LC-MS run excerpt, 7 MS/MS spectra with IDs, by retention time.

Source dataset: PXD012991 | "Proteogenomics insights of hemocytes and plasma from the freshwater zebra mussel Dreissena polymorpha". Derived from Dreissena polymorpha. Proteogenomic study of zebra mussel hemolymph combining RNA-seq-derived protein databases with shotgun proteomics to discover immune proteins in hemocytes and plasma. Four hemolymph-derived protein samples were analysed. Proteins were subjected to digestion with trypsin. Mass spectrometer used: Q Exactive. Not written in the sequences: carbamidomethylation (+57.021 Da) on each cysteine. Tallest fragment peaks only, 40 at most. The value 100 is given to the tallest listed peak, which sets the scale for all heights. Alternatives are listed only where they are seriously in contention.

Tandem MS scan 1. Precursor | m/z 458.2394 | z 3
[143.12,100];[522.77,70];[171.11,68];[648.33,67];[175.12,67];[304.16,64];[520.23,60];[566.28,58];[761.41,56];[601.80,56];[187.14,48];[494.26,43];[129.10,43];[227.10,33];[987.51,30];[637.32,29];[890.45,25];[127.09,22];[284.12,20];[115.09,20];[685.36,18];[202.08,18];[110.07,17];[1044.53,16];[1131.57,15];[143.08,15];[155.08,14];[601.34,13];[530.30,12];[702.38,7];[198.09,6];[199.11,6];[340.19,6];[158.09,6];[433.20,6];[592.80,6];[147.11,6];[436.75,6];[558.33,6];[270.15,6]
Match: VAASGPELKSEER 0.99
Peaks accounted for: 175.12 -> y1, 304.16 -> y2, 433.20 -> y3, 520.23 -> y4, 648.33 -> y5, 761.41 -> y6, 890.45 -> y7, 987.51 -> y8, 494.26 -> y8(2+), 1044.53 -> y9, 522.77 -> y9(2+), 1131.57 -> y10, 566.28 -> y10(2+), 601.80 -> y11(2+), 637.32 -> y12(2+), 171.11 -> b2, 158.09 -> y1-17, 592.80 -> y11-18(2+), 143.12 -> a2, 115.09 -> internal-AA-28, 127.09 -> internal-GP-28, 143.08 -> internal-AA, 155.08 -> internal-GP, 199.11 -> internal-PE-28, 227.10 -> internal-PE, 284.12 -> internal-GPE, 340.19 -> internal-PEL

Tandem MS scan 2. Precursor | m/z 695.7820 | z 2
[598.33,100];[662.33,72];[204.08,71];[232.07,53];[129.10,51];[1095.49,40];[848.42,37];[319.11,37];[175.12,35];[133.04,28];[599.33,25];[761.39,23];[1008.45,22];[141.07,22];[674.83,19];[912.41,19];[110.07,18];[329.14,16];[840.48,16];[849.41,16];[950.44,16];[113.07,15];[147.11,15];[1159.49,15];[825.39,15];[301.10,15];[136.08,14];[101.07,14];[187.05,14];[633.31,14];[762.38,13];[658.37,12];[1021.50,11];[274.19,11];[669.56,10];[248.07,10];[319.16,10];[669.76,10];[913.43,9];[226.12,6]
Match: CASCSYPAATM[Oxidation]R 0.99
Peaks accounted for: 175.12 -> y1, 662.33 -> y6, 825.39 -> y7, 912.41 -> y8, 1159.49 -> y10, 232.07 -> b2, 319.11 -> b3, 598.33 -> y6-64, 761.39 -> y7-64, 848.42 -> y8-64, 1008.45 -> y9-64, 1095.49 -> y10-64, 301.10 -> b3-18, 133.04 -> a1, 204.08 -> a2, 136.08 -> immonium Y

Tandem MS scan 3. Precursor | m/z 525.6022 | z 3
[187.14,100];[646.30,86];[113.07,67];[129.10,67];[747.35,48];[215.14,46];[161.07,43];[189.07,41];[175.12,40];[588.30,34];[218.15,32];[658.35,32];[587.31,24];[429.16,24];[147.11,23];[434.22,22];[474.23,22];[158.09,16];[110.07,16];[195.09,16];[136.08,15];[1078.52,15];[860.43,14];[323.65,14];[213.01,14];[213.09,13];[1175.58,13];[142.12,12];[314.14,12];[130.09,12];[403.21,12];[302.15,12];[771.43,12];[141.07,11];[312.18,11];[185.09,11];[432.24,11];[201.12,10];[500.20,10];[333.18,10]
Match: TLNAPSEELKESEK 0.90
Peaks accounted for: 147.11 -> y1, 1078.52 -> y9, 1175.58 -> y10, 588.30 -> y10(2+), 215.14 -> b2, 129.10 -> y1-18, 130.09 -> y1-17, 302.15 -> y5-17(2+), 187.14 -> a2, 314.14 -> internal-PSE
Probable co-eluting peptide: GMITPDTDAK, 2+, precursor 524.75. Ions: 189.07 -> b2, 218.15 -> y2, 333.18 -> y3, 434.22 -> y4, 646.30 -> y6, 747.35 -> y7, 860.43 -> y8

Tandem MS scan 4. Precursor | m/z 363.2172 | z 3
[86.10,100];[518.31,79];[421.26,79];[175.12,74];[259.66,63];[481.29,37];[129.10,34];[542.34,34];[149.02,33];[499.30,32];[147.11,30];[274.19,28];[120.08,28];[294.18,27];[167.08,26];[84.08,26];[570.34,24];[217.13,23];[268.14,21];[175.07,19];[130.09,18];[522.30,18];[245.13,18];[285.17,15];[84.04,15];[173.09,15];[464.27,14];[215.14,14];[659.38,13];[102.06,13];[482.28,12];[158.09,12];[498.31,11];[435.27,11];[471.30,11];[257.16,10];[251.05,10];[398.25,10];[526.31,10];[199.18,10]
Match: QRLTAPFVR 0.99
Peaks accounted for: 175.12 -> y1, 274.19 -> y2, 421.26 -> y3, 518.31 -> y4, 259.66 -> y4(2+), 285.17 -> b2, 398.25 -> b3, 499.30 -> b4, 570.34 -> b5, 158.09 -> y1-17, 257.16 -> y2-17, 268.14 -> b2-17, 481.29 -> b4-18, 471.30 -> a4, 542.34 -> a5, 173.09 -> internal-TA, 215.14 -> internal-LT, 217.13 -> internal-PF-28, 245.13 -> internal-PF, 84.04 -> immonium Q-17, 86.10 -> immonium L/I, 120.08 -> immonium F

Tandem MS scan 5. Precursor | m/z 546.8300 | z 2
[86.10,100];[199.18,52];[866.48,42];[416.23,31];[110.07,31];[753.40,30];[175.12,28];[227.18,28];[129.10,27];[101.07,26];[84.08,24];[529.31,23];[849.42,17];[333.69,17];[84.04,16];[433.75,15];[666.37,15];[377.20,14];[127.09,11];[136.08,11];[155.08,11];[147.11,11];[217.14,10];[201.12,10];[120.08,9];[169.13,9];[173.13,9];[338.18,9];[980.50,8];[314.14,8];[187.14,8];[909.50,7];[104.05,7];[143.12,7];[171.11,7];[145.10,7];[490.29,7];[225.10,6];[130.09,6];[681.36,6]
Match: IILSHLGPSR 0.99
Peaks accounted for: 175.12 -> y1, 416.23 -> y4, 529.31 -> y5, 666.37 -> y6, 333.69 -> y6(2+), 753.40 -> y7, 377.20 -> y7(2+), 866.48 -> y8, 433.75 -> y8(2+), 490.29 -> y9(2+), 227.18 -> b2, 199.18 -> a2, 127.09 -> internal-GP-28, 143.12 -> internal-LG-28, 155.08 -> internal-GP, 171.11 -> internal-LG, 173.13 -> internal-LS-28, 201.12 -> internal-LS, 225.10 -> internal-SH, 338.18 -> internal-LSH, 86.10 -> immonium L/I, 110.07 -> immonium H

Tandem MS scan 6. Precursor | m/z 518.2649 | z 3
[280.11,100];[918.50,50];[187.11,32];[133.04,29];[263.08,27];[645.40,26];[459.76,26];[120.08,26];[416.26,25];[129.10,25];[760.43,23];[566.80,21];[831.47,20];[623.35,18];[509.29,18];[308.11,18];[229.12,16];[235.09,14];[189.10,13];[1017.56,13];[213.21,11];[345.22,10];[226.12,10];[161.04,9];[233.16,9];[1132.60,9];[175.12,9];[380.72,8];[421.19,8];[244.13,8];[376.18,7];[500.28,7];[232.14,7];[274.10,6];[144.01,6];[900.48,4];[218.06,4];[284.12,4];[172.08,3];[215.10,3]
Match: CFLDVSADKTALGR 0.99
Peaks accounted for: 175.12 -> y1, 232.14 -> y2, 345.22 -> y3, 416.26 -> y4, 645.40 -> y6, 760.43 -> y7, 380.72 -> y7(2+), 831.47 -> y8, 918.50 -> y9, 459.76 -> y9(2+), 1017.56 -> y10, 509.29 -> y10(2+), 1132.60 -> y11, 566.80 -> y11(2+), 623.35 -> y12(2+), 308.11 -> b2, 421.19 -> b3, 500.28 -> y5-17, 900.48 -> y9-18, 133.04 -> a1, 280.11 -> a2, 187.11 -> internal-VS, 215.10 -> internal-DV, 229.12 -> internal-LD, 244.13 -> internal-DK, 274.10 -> internal-SAD, 376.18 -> internal-FLD, 120.08 -> immonium F

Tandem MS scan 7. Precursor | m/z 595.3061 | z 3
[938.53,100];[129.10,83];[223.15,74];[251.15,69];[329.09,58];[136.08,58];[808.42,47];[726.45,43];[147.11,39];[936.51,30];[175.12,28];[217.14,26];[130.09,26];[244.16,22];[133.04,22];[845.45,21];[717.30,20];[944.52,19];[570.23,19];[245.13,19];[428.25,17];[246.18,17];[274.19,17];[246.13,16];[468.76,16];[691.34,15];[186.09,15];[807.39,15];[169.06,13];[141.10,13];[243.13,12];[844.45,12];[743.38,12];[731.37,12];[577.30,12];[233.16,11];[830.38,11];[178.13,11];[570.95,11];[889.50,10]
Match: QGCIEFIKGDNYLVK 0.90
Peaks accounted for: 147.11 -> y1, 246.18 -> y2, 808.42 -> y7, 936.51 -> y8, 468.76 -> y8(2+), 186.09 -> b2, 129.10 -> y1-18, 130.09 -> y1-17, 169.06 -> b2-17, 329.09 -> b3-17, 570.23 -> b5-18, 717.30 -> b6-18, 830.38 -> b7-18, 133.04 -> immonium C(cam), 136.08 -> immonium Y